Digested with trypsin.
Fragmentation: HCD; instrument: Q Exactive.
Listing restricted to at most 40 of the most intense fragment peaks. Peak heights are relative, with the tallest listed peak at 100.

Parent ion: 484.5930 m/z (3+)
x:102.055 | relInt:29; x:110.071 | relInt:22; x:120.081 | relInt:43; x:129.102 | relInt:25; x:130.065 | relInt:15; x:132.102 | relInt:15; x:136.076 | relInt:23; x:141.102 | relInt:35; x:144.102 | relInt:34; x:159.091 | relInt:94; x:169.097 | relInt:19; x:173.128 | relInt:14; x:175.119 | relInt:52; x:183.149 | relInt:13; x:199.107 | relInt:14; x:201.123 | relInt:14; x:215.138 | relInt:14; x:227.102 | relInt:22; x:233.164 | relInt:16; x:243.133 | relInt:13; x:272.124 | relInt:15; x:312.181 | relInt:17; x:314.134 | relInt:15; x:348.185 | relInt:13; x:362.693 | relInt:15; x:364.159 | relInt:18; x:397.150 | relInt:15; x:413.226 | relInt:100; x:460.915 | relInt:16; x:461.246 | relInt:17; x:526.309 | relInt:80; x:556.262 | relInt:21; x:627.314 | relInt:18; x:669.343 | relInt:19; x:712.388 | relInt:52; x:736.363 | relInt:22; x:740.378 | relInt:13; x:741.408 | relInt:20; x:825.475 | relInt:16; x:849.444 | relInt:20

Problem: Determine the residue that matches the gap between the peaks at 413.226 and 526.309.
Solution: Gap of 113.083 observed, consistent with residue mass 113.084 for leucine or isoleucine (L/I).

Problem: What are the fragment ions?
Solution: y(1)+ = 175.119, y(2)+ = 312.181, y(3)+ = 413.226, y(4)+ = 526.309, y(5)+ = 712.388, y(6)+ = 825.475, y(11)+++ = 460.915, b(2)+ = 169.097, b(7)+ = 740.378, y(5)-NH3++ = 348.185, a(2)+ = 141.102, int SL-CO = 173.128, int PE-CO = 199.107, int SL = 201.123, int IT = 215.138, int PE = 227.102, int LE = 243.133, int PES = 314.134, int PESLE = 556.262, int PESLEL = 669.343, imm. E = 102.055, imm. H = 110.071, imm. W = 159.091, y(11)+++ isotope = 461.246

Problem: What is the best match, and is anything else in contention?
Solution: APESLELWITHR, 99%